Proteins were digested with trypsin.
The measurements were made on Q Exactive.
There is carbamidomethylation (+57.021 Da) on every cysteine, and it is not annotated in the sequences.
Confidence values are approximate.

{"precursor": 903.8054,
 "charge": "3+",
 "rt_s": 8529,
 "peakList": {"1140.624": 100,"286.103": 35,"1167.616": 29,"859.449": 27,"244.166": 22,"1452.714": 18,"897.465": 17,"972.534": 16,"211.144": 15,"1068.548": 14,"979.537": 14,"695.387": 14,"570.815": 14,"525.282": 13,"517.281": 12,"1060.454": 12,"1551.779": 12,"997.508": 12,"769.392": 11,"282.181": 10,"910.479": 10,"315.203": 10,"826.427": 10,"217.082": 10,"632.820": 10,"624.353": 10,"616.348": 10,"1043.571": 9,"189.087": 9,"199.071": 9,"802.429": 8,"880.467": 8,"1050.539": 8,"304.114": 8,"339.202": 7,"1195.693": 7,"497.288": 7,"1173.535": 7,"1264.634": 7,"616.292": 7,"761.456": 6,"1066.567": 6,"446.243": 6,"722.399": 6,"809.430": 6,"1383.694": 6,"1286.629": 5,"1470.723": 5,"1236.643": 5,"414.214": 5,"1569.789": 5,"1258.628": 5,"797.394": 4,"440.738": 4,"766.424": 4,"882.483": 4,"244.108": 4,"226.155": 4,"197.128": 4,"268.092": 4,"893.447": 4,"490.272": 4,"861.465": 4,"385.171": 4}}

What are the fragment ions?
244.166  y2
315.203  y3
446.243  y4
517.281  y5
616.348  y6
802.429  y7
859.449  y8
972.534  y9
1043.571  y10
1140.624  y11
570.815  y11++
189.087  b2
797.394  b7
910.479  b8
997.508  b9
1068.548  b10
1167.616  b11
1383.694  b13
1470.723  b14
1569.789  b15
226.155  y2-H2O
893.447  b8-NH3
1050.539  b10-H2O
1236.643  b12-H2O
1452.714  b14-H2O
1551.779  b15-H2O
882.483  a8
197.128  int VP
199.071  int SE-H2O
211.144  int PL
217.082  int SE
244.108  int GW
282.181  int PAL
286.103  int SES-H2O
304.114  int SES
339.202  int PALG
414.214  int GWVA
525.282  int PALGW
624.353  int PALGWV
722.399  int PLFNHL

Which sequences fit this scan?
1) TSPLFNHLSAVSESVPALGWVAMAPK	high

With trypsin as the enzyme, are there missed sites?
No site was missed.

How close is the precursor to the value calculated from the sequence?
Compared with the calculated m/z (903.8071), the error amounts to -1.9 ppm.

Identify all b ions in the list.
b2, b7, b8, b9, b10, b11, b13, b14 and b15.